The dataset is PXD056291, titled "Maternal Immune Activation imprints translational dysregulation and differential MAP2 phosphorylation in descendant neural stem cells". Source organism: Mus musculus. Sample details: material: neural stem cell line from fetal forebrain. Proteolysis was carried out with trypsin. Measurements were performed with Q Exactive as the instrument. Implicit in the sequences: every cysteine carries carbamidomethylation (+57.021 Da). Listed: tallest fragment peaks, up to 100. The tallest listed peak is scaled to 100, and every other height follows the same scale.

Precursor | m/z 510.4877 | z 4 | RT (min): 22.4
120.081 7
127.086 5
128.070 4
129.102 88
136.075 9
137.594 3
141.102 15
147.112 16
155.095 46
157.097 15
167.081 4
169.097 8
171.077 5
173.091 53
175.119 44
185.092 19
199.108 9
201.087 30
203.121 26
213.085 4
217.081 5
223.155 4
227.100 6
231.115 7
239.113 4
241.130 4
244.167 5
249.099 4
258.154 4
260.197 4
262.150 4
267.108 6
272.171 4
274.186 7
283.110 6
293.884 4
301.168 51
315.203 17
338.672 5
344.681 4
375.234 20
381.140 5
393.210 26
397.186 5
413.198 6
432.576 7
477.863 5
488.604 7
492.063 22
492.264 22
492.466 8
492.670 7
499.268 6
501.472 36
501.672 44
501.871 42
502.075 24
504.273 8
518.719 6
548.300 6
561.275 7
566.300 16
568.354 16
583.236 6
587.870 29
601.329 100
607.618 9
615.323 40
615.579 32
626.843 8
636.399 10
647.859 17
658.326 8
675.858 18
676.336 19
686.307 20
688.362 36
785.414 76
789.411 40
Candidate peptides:
* AEEDDEKDKGHPSPEISR 99%
Modifications: none
Error: -1.1 ppm
Matched intensity: 34%
Protein match: Zinc finger and SCAN domain-containing protein 21 (Zscan21, Q07231)
Residues: 105-122
Taxon: Mus musculus
Order taken from the database: A1-E2, E3-E6, K7-H11
Fragment annotation: 173.091 (a2), 175.119 (y1), 201.087 (b2), 262.150 (y2), 301.168 (y5^2), 344.681 (y6^2), 375.234 (y3), 393.210 (y7^2), 504.273 (y4), 601.329 (y5), 675.858 (y12^2), 688.362 (y6), 785.414 (y7)